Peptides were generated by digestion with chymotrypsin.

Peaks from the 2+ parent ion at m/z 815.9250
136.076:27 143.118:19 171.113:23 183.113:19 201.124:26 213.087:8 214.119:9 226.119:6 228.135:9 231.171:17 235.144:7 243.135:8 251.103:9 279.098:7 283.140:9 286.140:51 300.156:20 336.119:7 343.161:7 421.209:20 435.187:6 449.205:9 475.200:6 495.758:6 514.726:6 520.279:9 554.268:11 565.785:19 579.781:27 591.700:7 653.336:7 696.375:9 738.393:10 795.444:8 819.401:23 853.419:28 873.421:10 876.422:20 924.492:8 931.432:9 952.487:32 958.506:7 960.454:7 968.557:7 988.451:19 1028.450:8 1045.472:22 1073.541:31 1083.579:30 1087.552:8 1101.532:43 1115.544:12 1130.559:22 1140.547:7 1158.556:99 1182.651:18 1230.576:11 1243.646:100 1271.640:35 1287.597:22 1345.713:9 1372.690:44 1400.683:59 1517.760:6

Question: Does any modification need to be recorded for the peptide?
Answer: None.

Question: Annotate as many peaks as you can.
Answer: 231.171 y2 | 968.557 y9 | 1083.579 y10 | 1182.651 y11 | 1345.713 y12 | 1517.760 y14 | 171.113 b2 | 286.140 b3 | 449.205 b4 | 819.401 b7 | 876.422 b8 | 1101.532 b10 | 1158.556 b11 | 579.781 b11++ | 1271.640 b12 | 1400.683 b13 | 1140.547 b11-H2O | 143.118 a2 | 421.209 a4 | 1073.541 a10 | 1130.559 a11 | 1243.646 a12 | 1372.690 a13 | 226.119 PQ internal | 243.135 IE internal | 251.103 DY-CO internal | 279.098 DY internal | 283.140 GPQ internal | 300.156 GIE internal | 336.119 GDY internal | 435.187 GDYV internal | 136.076 Imm-Y

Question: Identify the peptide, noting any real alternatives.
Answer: {"LGDYVDRGPQGIEVL": "99%"}